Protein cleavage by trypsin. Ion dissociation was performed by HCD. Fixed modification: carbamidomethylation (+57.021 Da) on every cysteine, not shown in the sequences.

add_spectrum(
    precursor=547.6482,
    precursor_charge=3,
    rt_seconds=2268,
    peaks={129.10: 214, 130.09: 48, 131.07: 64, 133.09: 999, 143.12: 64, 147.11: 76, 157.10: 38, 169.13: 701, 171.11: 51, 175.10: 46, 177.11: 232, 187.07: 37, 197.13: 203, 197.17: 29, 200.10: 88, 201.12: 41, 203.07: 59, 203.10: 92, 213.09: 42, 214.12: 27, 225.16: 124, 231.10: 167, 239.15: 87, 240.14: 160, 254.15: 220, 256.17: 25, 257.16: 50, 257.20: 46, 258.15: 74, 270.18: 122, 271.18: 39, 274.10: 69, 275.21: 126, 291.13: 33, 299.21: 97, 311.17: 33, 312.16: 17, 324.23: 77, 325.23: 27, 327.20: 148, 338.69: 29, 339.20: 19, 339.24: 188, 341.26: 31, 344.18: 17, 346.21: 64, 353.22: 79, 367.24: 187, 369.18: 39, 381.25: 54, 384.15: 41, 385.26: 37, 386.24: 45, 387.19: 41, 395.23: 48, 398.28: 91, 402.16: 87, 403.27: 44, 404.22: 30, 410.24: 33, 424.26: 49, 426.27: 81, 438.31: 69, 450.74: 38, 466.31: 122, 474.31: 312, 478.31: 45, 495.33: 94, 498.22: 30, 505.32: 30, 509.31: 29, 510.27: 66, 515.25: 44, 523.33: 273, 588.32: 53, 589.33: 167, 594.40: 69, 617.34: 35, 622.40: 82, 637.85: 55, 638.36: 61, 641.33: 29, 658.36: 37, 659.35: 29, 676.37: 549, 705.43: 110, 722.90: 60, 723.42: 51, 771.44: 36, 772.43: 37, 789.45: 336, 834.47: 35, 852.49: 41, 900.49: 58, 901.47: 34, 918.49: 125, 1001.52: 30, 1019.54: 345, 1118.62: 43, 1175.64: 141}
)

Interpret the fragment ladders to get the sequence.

Precursor m/z 547.6482, charge 3+, neutral mass 1639.923 Da.

The y series is read from the C-terminus and starts from water plus a proton (19.018):
y1 147.11: +128.09 = K
y2 275.21: +128.10 = K
y3 403.27: +128.06 = Q
y4 474.31: +71.04 = A
y5 589.33: +115.02 = D
y6 676.37: +87.04 = S
y7 789.45: +113.08 = L/I
y8 918.49: +129.04 = E
y9 1019.54: +101.05 = T
y10 1118.62: +99.08 = V
y11 1175.64: +57.02 = G
Whole peptide (MH+) minus the last y ion: 465.29 = a stretch of undetermined residues

b ions in order from the N-terminus, measured from a proton (1.007):
b2 197.13: +196.12 = tentatively P + V, order unknown
b3 254.15: +57.02 = G
b4 367.24: +113.09 = L/I
b5 466.31: +99.07 = V
b6 523.33: +57.02 = G
b7 622.40: +99.07 = V
b9 852.49: +230.09 = tentatively E + T, or M + V, order unknown

Reading, N- to C-terminus: [196.12 Da]GLVGVTELSDAQKK (unresolved stretches are given as masses). L is written for L/I.

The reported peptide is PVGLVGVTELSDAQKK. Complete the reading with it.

196.12: PV, 196.121 by calculation
Peptide mass: 1639.914 Da (calculated).

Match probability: 99%
Fragment annotation: y1+ = 147.11 | y2+ = 275.21 | y3+ = 403.27 | y4+ = 474.31 | y5+ = 589.33 | y6+ = 676.37 | y6++ = 338.69 | y7+ = 789.45 | y7++ = 395.23 | y8+ = 918.49 | y9+ = 1019.54 | y9++ = 510.27 | y10+ = 1118.62 | y11+ = 1175.64 | y11++ = 588.32 | y12++ = 637.85 | y14++ = 722.90 | b2+ = 197.13 | b3+ = 254.15 | b4+ = 367.24 | b5+ = 466.31 | b6+ = 523.33 | b7+ = 622.40 | b9+ = 852.49 | y1-H2O+ = 129.10 | y1-NH3+ = 130.09 | y2-H2O+ = 257.20 | y3-H2O+ = 385.26 | y3-NH3+ = 386.24 | y6-H2O+ = 658.36 | y7-H2O+ = 771.44 | y7-NH3+ = 772.43 | y8-H2O+ = 900.49 | y8-NH3+ = 901.47 | y8-H2O++ = 450.74 | b6-H2O+ = 505.32 | b8-H2O+ = 705.43 | b9-H2O+ = 834.47 | a2+ = 169.13 | a4+ = 339.24 | a5+ = 438.31 | a6+ = 495.33 | a7+ = 594.40 | internal GL-CO = 143.12 | internal VG = 157.10 | internal GL = 171.11 | internal DA = 187.07 | internal AQ = 200.10 | internal VT = 201.12 | internal SD = 203.07 | internal TE-CO = 203.10 | internal TE-H2O = 213.09 | internal TE = 231.10 | internal GVT-H2O = 240.14 | internal VGV = 256.17 | internal QK = 257.16 | internal GVT = 258.15 | internal VGL = 270.18 | internal SDA = 274.10 | internal GLVG = 327.20 | internal TEL = 344.18 | internal GVTE = 387.19 | internal SDAQ = 402.16 | y12++ iso1 = 638.36